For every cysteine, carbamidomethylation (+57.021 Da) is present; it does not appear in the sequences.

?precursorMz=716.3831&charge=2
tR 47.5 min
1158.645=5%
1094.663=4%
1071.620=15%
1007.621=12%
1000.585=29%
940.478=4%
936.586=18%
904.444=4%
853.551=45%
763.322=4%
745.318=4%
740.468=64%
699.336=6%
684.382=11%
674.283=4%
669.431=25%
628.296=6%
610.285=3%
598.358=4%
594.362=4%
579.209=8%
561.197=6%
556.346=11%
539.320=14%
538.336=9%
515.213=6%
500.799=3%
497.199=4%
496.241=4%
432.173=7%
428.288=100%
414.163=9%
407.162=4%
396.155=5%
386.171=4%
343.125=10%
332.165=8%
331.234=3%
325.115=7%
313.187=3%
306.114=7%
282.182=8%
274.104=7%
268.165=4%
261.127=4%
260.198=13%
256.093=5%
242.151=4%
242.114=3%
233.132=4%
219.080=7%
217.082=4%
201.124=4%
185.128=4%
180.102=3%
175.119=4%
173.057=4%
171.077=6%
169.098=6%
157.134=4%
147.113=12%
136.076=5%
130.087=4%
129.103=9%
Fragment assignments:
y4: 428.288
y9: 1000.585
y6: 669.431
y10: 1071.620
y5-NH3: 539.320
y2: 260.198
y1: 147.113
y5: 556.346
b4-H2O: 343.125
y1-H2O: 129.103
b5-H2O: 414.163
internal PAL: 282.182
internal MIS: 332.165
b5: 432.173
b3: 274.104
internal PA: 169.098
b3-H2O: 256.093
y11: 1158.645
b8: 763.322
internal LQ: 242.151
internal AL: 185.128
y1-NH3: 130.087
b2: 173.057
internal IS: 201.124
internal AL-CO: 157.134
b8-H2O: 745.318
internal DT: 217.082
y3: 331.234
y9++: 500.799
Peptide call: GDTSAMISLQPALK 0.99
Formula: C61H106N16O21S | Calculated monoisotopic mass: 1430.7439 Da | Matched intensity: 53% | Backbone bonds with an ion: 10 of 13 | Observed mass: 1430.752 Da

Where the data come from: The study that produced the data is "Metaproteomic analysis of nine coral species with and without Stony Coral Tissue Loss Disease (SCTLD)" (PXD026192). Sample details: organism: Diploria labyrinthiformis; material: coral nubbin (tissue with skeleton). For digestion, trypsin was used. Spectra were acquired on Orbitrap Fusion Lumos.